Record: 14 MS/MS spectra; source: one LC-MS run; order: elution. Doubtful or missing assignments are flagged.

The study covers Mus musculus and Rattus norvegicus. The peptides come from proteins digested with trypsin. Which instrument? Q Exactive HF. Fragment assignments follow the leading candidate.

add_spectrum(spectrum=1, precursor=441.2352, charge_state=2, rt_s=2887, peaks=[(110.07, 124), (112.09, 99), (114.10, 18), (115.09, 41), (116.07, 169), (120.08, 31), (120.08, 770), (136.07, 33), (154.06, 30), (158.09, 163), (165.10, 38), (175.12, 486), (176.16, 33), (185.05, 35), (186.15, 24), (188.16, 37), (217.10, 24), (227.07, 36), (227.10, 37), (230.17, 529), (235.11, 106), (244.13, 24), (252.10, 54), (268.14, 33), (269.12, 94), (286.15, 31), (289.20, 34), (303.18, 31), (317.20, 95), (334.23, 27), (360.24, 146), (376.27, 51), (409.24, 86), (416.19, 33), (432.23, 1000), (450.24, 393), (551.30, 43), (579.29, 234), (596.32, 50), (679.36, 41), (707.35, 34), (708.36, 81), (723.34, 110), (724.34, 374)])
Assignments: nothing assigned
Top hit: none found
Precursor neutral mass: 880.456 Da

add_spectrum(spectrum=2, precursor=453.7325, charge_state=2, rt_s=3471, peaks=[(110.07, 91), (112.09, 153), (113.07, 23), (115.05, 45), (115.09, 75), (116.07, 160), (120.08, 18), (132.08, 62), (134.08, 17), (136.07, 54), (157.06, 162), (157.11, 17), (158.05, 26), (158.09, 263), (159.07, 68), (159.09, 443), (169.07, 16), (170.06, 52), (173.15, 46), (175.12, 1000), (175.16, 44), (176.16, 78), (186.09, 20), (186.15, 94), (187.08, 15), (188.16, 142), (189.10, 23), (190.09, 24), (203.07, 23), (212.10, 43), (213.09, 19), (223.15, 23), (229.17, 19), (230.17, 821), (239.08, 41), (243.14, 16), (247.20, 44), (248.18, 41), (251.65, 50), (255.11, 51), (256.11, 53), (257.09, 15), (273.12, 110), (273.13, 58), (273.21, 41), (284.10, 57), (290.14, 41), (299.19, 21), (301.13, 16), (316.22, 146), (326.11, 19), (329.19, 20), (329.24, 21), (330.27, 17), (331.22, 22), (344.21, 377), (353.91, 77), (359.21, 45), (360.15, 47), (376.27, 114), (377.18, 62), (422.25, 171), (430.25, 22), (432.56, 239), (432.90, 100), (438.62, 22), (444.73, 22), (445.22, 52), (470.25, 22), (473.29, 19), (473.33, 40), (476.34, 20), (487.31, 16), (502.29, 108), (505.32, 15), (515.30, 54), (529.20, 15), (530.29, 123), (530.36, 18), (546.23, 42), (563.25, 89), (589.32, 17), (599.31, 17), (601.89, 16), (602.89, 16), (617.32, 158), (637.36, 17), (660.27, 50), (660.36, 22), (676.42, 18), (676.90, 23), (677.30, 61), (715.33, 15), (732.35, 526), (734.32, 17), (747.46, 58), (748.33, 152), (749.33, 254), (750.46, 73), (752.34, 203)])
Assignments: nothing assigned
Top hit: no peptide assigned
Precursor neutral mass: 905.450 Da

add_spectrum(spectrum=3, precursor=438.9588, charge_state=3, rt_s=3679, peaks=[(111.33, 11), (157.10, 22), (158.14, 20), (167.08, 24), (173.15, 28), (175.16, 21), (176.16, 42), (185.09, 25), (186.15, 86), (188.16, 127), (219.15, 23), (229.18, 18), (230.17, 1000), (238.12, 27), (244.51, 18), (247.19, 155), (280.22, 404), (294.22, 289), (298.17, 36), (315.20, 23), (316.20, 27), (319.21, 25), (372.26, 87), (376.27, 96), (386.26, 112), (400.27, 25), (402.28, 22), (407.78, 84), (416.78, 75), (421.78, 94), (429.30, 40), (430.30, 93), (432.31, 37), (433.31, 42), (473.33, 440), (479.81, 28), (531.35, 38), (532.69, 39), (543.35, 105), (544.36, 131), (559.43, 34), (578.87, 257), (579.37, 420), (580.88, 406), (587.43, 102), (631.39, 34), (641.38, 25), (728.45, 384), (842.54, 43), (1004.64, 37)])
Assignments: nothing assigned
Top hit: not identified
Precursor neutral mass: 1313.855 Da

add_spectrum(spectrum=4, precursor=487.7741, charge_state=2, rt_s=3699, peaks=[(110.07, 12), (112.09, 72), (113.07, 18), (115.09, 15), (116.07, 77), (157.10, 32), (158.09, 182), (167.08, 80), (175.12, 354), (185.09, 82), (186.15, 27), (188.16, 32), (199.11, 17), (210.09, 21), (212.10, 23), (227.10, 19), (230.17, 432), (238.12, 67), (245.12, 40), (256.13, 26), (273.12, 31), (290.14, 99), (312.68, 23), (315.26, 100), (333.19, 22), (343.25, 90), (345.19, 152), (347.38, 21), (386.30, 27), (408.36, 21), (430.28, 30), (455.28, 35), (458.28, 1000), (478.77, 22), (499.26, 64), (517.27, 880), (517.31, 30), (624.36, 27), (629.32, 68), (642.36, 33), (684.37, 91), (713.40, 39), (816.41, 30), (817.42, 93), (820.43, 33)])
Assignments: y1 +R = 175.12, y3 +AS = 333.19, y5 +PS = 517.27, b1 +(tmt)-I = 343.25, b2 +D = 458.28, b4 +PS = 642.36, b5 +A = 713.40, y1-NH3 = 158.09, y2-NH3 = 245.12, y5-H2O = 499.26, b4-H2O = 624.36, a1 = 315.26, a2 = 430.28, prec-H2O 2+ = 478.77, int(PS-CO) = 157.10, int(PS-H2O) = 167.08, int(PS) = 185.09, int(PSA-H2O) = 238.12, int(PSA) = 256.13, immonium R-NH3 = 112.09, intact tag = 230.17
Top hit: (tmt)-IDPSASR, uncertain
Precursor neutral mass: 973.534 Da

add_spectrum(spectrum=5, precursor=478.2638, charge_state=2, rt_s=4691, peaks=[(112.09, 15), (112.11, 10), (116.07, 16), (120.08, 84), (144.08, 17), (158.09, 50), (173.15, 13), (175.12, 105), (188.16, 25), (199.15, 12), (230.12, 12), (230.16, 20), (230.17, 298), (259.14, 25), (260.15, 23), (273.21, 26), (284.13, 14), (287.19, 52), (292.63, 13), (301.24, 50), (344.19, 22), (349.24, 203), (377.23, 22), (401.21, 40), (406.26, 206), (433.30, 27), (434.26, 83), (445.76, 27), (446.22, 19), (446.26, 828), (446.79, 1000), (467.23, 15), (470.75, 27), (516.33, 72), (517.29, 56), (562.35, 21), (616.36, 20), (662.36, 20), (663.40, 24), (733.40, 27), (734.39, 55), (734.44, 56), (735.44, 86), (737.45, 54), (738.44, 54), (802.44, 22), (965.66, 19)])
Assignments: nothing assigned
Top hit: no reliable match
Precursor neutral mass: 954.513 Da

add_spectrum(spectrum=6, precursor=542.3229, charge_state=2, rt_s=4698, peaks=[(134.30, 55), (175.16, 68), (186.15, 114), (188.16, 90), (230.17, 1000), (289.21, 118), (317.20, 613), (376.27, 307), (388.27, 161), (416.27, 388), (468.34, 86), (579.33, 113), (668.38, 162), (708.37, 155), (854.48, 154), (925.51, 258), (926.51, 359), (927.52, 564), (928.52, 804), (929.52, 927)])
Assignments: nothing assigned
Top hit: unassigned
Precursor neutral mass: 1082.631 Da

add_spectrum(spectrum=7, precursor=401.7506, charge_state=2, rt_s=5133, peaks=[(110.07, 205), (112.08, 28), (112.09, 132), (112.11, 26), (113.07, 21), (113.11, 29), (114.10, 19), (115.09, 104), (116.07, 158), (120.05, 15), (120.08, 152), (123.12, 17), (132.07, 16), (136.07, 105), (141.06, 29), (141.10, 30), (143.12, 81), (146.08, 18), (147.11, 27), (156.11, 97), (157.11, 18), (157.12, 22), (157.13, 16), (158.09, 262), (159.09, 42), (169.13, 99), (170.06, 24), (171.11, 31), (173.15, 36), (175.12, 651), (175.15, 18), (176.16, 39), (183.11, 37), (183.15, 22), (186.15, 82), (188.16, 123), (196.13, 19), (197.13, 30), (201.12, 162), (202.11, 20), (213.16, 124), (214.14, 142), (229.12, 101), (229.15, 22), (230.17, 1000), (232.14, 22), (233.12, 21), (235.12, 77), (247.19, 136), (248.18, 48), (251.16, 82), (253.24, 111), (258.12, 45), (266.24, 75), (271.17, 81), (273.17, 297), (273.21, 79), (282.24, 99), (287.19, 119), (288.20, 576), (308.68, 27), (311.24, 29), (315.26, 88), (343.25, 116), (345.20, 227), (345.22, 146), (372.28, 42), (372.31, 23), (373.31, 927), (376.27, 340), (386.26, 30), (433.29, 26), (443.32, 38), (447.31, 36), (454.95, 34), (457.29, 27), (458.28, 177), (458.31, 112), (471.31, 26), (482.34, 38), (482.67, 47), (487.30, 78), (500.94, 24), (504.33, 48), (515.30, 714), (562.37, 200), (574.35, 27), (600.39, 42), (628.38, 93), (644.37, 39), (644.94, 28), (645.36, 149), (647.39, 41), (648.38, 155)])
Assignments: nothing assigned
Top hit: no confident match
Precursor neutral mass: 801.487 Da

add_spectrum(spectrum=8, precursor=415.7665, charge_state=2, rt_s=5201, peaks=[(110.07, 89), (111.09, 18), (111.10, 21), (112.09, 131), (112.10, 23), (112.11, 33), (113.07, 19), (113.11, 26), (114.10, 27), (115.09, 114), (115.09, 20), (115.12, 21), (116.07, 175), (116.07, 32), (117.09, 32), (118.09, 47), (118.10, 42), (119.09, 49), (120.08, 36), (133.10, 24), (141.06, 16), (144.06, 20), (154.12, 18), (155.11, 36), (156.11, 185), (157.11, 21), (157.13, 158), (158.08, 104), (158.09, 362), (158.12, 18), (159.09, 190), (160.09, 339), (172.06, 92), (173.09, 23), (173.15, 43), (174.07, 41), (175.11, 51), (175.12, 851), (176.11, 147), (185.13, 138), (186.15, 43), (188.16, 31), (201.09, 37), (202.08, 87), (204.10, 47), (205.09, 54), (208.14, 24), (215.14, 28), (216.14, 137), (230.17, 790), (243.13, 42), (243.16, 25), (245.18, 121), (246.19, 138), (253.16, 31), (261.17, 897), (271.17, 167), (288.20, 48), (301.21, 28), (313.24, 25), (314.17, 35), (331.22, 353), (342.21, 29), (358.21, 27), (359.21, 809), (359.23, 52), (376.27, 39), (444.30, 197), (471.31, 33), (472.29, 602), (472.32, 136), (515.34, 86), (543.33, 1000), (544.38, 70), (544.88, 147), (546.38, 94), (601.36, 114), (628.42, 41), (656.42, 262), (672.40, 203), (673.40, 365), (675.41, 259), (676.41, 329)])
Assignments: nothing assigned
Top hit: no reliable match
Precursor neutral mass: 829.518 Da

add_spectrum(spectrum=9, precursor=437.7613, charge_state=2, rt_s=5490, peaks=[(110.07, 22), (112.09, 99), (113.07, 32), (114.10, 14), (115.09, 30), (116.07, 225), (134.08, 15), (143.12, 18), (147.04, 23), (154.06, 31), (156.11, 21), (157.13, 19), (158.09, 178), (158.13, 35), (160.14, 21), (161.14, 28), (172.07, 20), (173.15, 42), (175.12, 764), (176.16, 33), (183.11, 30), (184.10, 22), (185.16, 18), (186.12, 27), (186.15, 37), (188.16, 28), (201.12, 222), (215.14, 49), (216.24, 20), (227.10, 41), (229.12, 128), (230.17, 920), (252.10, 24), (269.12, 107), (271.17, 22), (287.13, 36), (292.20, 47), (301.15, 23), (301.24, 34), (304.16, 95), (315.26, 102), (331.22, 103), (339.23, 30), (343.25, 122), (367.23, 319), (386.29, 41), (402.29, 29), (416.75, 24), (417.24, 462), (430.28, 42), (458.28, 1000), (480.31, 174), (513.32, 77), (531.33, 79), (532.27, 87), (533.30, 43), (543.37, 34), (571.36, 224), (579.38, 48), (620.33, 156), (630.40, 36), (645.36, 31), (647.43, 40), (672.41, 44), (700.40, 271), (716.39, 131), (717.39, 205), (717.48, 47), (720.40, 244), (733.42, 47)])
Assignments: nothing assigned
Top hit: not identified
Precursor neutral mass: 873.508 Da

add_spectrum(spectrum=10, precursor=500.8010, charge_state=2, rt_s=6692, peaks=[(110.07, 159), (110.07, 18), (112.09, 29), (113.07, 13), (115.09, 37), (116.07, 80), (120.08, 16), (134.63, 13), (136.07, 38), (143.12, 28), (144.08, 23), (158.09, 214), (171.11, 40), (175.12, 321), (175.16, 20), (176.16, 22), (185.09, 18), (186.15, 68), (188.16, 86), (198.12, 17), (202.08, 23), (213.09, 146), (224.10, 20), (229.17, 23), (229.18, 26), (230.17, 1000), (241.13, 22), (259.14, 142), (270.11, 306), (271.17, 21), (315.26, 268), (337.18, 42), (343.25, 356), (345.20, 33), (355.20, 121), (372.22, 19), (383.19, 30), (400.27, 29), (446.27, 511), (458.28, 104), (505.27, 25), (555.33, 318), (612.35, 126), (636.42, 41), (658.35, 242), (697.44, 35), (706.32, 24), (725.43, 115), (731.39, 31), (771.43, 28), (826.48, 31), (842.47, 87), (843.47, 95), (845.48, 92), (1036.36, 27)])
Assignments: y1 +R = 175.12, y4 +GLT = 446.27, y6 +PD = 658.35, b1 +(tmt)-L = 343.25, b3 +PD = 555.33, b4 +G = 612.35, b5 +L = 725.43, b6 +T = 826.48, y1-NH3 = 158.09, y2-NH3 = 259.14, y3-NH3 = 372.22, a1 = 315.26, a5 = 697.44, int(GL-CO) = 143.12, int(GL) = 171.11, int(PD-CO) = 185.09, int(PD) = 213.09, int(PDG) = 270.11, int(PDGL) = 383.19, immonium R-NH3 = 112.09, intact tag = 230.17
Top hit: (tmt)-LPDGLTR, outside chance / (tmt)-LPDGITR, outside chance
Precursor neutral mass: 999.587 Da

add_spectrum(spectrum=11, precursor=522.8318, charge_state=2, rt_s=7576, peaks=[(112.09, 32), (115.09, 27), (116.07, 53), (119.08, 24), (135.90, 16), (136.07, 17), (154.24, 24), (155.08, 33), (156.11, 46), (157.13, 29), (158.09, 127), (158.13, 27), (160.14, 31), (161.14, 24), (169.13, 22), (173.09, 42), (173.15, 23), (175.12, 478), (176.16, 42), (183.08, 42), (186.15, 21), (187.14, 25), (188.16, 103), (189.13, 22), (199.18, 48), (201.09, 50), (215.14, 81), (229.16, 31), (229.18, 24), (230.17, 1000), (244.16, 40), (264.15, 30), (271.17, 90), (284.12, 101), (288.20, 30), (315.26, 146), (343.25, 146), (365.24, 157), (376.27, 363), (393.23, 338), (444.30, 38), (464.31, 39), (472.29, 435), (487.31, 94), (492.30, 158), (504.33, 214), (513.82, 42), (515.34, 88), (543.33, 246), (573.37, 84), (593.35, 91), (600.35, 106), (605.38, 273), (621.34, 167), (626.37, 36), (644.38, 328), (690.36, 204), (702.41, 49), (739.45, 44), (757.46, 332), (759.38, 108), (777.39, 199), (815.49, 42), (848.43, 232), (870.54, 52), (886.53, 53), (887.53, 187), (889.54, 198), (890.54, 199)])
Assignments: y1 +R = 175.12, y2 +I = 288.20, y5 +ATL = 573.37, y6 +E = 702.41, b1 +(tmt)-L = 343.25, b2 +E = 472.29, b3 +A = 543.33, b4 +T = 644.38, b5 +L = 757.46, b6 +I = 870.54, y1-NH3 = 158.09, y2-NH3 = 271.17, b4-H2O = 626.37, b5-H2O = 739.45, a1 = 315.26, a2 = 444.30, a3 = 515.34, prec-H2O 2+ = 513.82, immonium R-NH3 = 112.09, intact tag = 230.17
Top hit: (tmt)-LEATLIR, favoured
Precursor neutral mass: 1043.649 Da

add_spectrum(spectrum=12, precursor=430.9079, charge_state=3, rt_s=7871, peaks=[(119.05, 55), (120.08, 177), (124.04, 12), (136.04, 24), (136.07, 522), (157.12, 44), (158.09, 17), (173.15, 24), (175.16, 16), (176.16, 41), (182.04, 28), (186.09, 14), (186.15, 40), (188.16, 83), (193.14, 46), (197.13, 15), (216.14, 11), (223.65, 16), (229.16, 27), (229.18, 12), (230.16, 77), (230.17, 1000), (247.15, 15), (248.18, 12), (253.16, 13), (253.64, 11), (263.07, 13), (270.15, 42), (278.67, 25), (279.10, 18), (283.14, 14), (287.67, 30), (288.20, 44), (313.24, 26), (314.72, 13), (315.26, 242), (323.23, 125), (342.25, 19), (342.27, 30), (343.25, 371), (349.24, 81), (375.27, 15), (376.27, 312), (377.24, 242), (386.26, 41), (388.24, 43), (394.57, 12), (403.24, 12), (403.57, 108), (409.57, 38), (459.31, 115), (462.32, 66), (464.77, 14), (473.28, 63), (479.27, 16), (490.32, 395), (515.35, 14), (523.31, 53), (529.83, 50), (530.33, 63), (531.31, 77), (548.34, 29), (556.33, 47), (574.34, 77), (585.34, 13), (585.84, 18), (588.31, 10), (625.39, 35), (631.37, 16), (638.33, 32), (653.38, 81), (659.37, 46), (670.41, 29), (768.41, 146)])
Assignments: nothing assigned
Top hit: unknown
Precursor neutral mass: 1289.702 Da

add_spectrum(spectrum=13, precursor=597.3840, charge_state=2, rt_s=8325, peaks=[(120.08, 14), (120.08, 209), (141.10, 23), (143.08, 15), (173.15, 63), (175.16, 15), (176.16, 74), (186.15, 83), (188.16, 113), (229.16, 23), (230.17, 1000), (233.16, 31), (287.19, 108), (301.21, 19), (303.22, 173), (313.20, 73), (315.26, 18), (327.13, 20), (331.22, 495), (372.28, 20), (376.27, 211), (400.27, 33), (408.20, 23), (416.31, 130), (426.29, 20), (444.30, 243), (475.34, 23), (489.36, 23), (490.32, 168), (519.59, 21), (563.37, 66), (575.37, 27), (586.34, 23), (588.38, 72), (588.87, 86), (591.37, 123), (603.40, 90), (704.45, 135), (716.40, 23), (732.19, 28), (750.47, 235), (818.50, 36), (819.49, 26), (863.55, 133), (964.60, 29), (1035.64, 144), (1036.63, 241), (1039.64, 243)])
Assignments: y1 +K(tmt) = 376.27, y2 +I = 489.36, y4 +GG = 603.40, y5 +F = 750.47, y6 +I = 863.55, b1 +(tmt)-T = 331.22, b2 +I = 444.30, b3 +F = 591.37, b6 +GGI = 818.50, b2-H2O = 426.29, a1 = 303.22, a2 = 416.31, a3 = 563.37, prec-H2O 2+ = 588.38, prec-NH3 2+ = 588.87, immonium F = 120.08, intact tag = 230.17
Top hit: (tmt)-TIFGGIK(tmt), outside chance / (tmt)-TLFGGLK(tmt), outside chance
Precursor neutral mass: 1192.753 Da

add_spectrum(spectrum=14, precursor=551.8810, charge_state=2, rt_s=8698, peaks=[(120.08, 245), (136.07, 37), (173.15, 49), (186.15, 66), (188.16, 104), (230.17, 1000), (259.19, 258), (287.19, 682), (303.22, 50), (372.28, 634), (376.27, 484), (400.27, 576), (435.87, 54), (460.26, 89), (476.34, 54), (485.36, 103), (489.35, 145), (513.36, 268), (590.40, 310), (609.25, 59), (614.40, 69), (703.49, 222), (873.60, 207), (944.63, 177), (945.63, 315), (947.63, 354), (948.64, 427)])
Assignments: nothing assigned
Top hit: no confident match
Precursor neutral mass: 1101.747 Da